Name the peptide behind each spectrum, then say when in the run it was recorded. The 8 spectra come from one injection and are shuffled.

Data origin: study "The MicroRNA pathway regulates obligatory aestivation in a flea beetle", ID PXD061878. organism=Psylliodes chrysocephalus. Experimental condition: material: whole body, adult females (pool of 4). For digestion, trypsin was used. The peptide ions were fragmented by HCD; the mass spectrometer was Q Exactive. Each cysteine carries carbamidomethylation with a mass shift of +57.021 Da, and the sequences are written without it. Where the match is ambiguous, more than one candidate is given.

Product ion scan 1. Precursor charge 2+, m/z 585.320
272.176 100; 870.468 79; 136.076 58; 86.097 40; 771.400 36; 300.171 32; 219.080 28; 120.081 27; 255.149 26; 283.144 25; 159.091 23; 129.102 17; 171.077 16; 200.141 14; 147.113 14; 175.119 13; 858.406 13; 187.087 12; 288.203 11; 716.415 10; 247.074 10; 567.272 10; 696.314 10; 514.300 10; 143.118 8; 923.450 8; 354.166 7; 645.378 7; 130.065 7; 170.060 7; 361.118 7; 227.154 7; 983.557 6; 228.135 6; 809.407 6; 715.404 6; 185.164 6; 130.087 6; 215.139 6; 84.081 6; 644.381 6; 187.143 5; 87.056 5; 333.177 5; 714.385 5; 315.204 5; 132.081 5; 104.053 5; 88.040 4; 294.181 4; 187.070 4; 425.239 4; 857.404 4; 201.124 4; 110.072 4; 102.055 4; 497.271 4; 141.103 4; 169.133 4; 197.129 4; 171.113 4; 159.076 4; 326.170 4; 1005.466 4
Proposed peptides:
#1 WIVGEAPEIR (99%)
Fragment assignments: 86.097 is immonium L/I, 102.055 is immonium E, 159.076 is GE-CO internal, 159.091 is immonium W, 175.119 is y1, 187.070 is GE internal, 272.176 is a2, 288.203 is y2, 300.171 is b2, 497.271 is y4-NH3, 514.300 is y4, 714.385 is y6, 771.400 is y7, 870.468 is y8, 983.557 is y9
tR = 45.8 min

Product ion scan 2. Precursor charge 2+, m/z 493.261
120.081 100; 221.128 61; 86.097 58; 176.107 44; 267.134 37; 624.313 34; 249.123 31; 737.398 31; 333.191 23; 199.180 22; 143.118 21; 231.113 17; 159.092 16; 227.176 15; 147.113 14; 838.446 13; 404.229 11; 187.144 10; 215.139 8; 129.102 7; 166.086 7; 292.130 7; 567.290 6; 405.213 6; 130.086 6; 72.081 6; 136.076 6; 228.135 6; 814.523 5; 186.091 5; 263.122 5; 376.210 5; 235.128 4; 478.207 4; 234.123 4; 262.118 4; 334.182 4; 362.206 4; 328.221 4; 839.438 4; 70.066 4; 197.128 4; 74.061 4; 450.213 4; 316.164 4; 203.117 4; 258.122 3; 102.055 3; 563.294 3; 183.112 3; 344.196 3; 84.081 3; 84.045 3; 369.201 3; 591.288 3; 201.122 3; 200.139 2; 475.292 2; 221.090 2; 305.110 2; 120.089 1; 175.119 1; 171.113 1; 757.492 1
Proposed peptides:
#1 FTIGYAWK (99%)
Fragment assignments: 74.061 is immonium T, 84.081 is immonium K-NH3, 86.097 is immonium L/I, 120.081 is immonium F, 129.102 is y1-H2O, 130.086 is y1-NH3, 136.076 is immonium Y, 143.118 is IG-CO internal, 147.113 is y1, 159.092 is immonium W, 171.113 is IG internal, 187.144 is TI-CO internal, 197.128 is TI-H2O internal, 215.139 is TI internal, 221.090 is GY internal, 221.128 is a2, 231.113 is b2-H2O, 249.123 is b2, 258.122 is AW internal, 292.130 is GYA internal, 316.164 is y2-NH3, 333.191 is y2, 344.196 is b3-H2O, 362.206 is b3, 369.201 is y6++, 404.229 is y3, 405.213 is IGYA internal, 478.207 is GYAW internal, 567.290 is y4, 624.313 is y5, 737.398 is y6, 838.446 is y7
tR = 46.4 min

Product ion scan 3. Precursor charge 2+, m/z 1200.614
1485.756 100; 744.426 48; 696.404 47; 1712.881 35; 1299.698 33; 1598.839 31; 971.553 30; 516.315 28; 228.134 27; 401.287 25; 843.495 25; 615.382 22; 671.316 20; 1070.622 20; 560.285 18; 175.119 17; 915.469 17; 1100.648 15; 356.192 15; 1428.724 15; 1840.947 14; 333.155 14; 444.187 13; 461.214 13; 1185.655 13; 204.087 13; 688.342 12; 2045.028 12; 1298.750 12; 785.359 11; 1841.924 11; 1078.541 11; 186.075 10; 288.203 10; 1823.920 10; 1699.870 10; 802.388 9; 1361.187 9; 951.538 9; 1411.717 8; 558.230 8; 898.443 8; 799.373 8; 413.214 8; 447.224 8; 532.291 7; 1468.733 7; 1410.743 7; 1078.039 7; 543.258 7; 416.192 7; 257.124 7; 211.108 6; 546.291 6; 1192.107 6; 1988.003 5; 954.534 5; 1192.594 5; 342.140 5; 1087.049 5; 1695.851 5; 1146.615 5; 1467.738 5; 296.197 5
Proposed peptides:
#1 VQQGFQNLGENDVQVEVDLLR (99%)
Fragment assignments: 175.119 is y1, 211.108 is b2-NH3, 228.134 is b2, 257.124 is QQ internal, 288.203 is y2, 333.155 is QGF internal, 356.192 is b3, 401.287 is y3, 413.214 is b4, 461.214 is QQGF internal, 516.315 is y4, 532.291 is a5, 543.258 is b5-NH3, 560.285 is b5, 615.382 is y5, 671.316 is b6-NH3, 688.342 is b6, 744.426 is y6, 785.359 is b7-NH3, 802.388 is b7, 843.495 is y7, 898.443 is b8-NH3, 915.469 is b8, 954.534 is y8-NH3, 971.553 is y8, 1070.622 is y9, 1078.039 is y19-H2O++, 1078.541 is y19-NH3++, 1087.049 is y19++, 1185.655 is y10, 1192.107 is p-NH3++, 1299.698 is y11, 1411.717 is y12-NH3, 1428.724 is y12, 1467.738 is y13-H2O, 1468.733 is y13-NH3, 1485.756 is y13, 1598.839 is y14, 1695.851 is y15-NH3, 1712.881 is y15, 1823.920 is y16-NH3, 1840.947 is y16, 1988.003 is y17, 2045.028 is y18
tR = 68.8 min

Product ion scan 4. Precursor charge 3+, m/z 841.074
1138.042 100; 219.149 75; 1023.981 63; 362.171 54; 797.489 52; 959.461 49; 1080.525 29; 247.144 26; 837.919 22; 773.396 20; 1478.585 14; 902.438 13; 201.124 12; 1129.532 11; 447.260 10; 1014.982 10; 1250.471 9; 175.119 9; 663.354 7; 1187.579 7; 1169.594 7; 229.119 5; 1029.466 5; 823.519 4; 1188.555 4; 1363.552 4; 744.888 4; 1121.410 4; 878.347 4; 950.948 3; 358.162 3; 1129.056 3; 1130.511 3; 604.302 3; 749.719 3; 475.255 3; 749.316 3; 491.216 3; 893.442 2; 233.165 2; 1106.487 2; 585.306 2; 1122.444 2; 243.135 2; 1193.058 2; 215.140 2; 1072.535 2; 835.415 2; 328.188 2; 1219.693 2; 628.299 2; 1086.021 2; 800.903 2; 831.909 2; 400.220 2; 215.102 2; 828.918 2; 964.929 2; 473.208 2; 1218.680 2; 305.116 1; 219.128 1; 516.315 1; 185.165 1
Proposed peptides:
#1 FVDIENEEGYRPCDPALVLER (99%)
Fragment assignments: 175.119 is y1, 201.124 is DI-CO internal, 215.102 is VD internal, 215.140 is IE-CO internal, 219.149 is a2, 229.119 is DI internal, 243.135 is IE internal, 247.144 is b2, 328.188 is VDI internal, 358.162 is DIE internal, 362.171 is b3, 400.220 is y3-NH3, 447.260 is a4, 475.255 is b4, 516.315 is y4, 585.306 is y10++, 604.302 is b5, 663.354 is y11++, 744.888 is y12++, 773.396 is y13++, 797.489 is y7, 828.918 is y14-H2O++, 837.919 is y14++, 893.442 is y15-H2O++, 902.438 is y15++, 950.948 is y16-NH3++, 959.461 is y16++, 1014.982 is y17-H2O++, 1023.981 is y17++, 1080.525 is y18++, 1129.532 is y19-NH3++, 1138.042 is y19++, 1169.594 is y10, 1187.579 is y20++
tR = 56.3 min

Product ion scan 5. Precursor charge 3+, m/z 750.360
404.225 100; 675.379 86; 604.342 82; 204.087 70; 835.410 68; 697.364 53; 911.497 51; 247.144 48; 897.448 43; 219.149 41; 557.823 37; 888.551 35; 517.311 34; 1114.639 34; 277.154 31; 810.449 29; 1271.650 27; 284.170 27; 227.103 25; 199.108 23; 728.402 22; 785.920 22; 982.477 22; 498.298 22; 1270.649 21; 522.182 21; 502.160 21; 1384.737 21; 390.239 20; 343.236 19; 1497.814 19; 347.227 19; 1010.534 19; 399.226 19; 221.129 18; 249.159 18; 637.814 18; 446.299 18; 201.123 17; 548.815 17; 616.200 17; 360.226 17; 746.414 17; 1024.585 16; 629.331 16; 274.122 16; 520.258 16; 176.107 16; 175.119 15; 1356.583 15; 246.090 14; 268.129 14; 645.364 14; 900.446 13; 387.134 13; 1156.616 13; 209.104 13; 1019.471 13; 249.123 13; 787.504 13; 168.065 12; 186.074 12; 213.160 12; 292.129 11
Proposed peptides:
#1 FTPTSLVFGSDDFCASIGATR (99%)
Fragment assignments: 175.119 is y1, 221.129 is a2, 249.123 is b2, 292.129 is FGS internal, 360.226 is LVF internal, 399.226 is PTSL internal, 404.225 is y4, 517.311 is y5, 604.342 is y6, 629.331 is b6-H2O, 645.364 is PTSLVF internal, 675.379 is y7, 728.402 is b7-H2O, 746.414 is b7, 835.410 is y8, 982.477 is y9, 1356.583 is y13
tR = 75.2 min

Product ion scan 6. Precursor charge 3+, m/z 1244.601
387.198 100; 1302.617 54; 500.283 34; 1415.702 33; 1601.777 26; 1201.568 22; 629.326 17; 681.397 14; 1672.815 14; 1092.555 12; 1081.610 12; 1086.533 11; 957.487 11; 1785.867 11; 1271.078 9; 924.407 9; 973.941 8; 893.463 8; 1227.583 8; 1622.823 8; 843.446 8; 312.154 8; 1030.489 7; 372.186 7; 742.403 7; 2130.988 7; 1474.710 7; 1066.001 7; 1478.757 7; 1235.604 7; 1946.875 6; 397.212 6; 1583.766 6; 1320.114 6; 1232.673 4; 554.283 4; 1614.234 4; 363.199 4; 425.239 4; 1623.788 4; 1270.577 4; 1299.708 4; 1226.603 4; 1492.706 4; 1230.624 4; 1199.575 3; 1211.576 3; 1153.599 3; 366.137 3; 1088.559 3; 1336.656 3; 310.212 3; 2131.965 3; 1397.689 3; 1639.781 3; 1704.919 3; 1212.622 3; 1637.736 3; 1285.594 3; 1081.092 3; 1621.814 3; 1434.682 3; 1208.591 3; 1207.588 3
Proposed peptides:
#1 NKEPLVYTGDIEDEDEVLAWLTDENTLEIPDR (99%)
Fragment assignments: 310.212 is PLV internal, 363.199 is y6-NH3++, 372.186 is b3, 387.198 is y3, 500.283 is y4, 629.326 is y5, 681.397 is b6, 742.403 is y6, 843.446 is y7, 893.463 is y15++, 924.407 is b16++, 957.487 is y8, 973.941 is b17++, 1030.489 is b18++, 1066.001 is b19++, 1086.533 is y9, 1201.568 is y10, 1212.622 is b11-H2O, 1230.624 is b11, 1285.594 is y11-NH3, 1302.617 is y11, 1397.689 is y12-H2O, 1415.702 is y12, 1474.710 is b13, 1583.766 is y13-H2O, 1601.777 is y13, 1623.788 is y28-NH3++, 1672.815 is y14, 1785.867 is y15, 1946.875 is b17, 2130.988 is b19
tR = 83.8 min

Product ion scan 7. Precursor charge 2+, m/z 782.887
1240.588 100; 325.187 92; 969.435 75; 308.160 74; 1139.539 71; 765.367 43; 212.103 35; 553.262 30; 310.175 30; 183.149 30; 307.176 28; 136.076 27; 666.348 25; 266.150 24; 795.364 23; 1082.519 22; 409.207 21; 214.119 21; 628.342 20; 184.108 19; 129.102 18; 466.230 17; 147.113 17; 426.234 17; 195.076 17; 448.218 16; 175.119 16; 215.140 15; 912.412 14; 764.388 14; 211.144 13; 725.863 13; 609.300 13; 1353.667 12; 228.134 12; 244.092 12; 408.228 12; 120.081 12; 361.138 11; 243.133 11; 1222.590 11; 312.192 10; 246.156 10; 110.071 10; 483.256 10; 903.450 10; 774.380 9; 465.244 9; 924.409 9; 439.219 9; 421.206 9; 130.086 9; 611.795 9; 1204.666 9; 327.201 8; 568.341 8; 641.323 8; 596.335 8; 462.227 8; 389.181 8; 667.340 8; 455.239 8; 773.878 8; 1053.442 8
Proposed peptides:
#1 NPITGLGMDINEYK (99%)
Fragment assignments: 129.102 is y1-H2O, 130.086 is y1-NH3, 136.076 is immonium Y, 147.113 is y1, 183.149 is PI-CO internal, 184.108 is a2, 195.076 is b2-NH3, 211.144 is PI internal, 212.103 is b2, 215.140 is IT internal, 228.134 is IN internal, 244.092 is NE internal, 307.176 is b3-H2O, 308.160 is b3-NH3, 310.175 is y2, 312.192 is PIT internal, 325.187 is b3, 408.228 is b4-H2O, 409.207 is b4-NH3, 421.206 is y3-H2O, 426.234 is b4, 439.219 is y3, 465.244 is b5-H2O, 466.230 is b5-NH3, 483.256 is b5, 553.262 is y4, 596.335 is b6, 611.795 is y11-H2O++, 666.348 is y5, 725.863 is y13++, 773.878 is p-H2O++, 774.380 is p-NH3++, 912.412 is y7, 969.435 is y8, 1082.519 is y9, 1139.539 is y10, 1240.588 is y11, 1353.667 is y12
tR = 52.8 min

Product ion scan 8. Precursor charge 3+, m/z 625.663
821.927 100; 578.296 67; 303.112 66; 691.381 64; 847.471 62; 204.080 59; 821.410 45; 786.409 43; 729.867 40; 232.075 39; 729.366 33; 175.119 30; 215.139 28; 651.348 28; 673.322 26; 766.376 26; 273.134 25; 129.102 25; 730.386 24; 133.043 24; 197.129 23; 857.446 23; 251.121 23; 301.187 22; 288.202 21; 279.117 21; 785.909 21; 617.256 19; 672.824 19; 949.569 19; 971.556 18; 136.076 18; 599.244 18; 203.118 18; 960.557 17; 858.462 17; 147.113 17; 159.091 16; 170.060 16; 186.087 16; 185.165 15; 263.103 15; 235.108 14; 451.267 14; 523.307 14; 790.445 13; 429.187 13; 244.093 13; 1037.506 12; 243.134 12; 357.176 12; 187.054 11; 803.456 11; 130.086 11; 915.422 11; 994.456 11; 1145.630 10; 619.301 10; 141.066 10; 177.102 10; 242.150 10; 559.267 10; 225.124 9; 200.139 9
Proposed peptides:
#1 EIMNEIGQLGVLGCTLK (99%)
Fragment assignments: 129.102 is y1-H2O, 130.086 is y1-NH3, 133.043 is immonium C(cam), 147.113 is y1, 215.139 is a2, 225.124 is b2-H2O, 243.134 is b2, 357.176 is NEI internal, 578.296 is y5, 599.244 is b5-H2O, 617.256 is b5, 691.381 is y6, 790.445 is y7, 847.471 is y8, 915.422 is b8, 960.557 is y9, 1145.630 is y11
tR = 73.1 min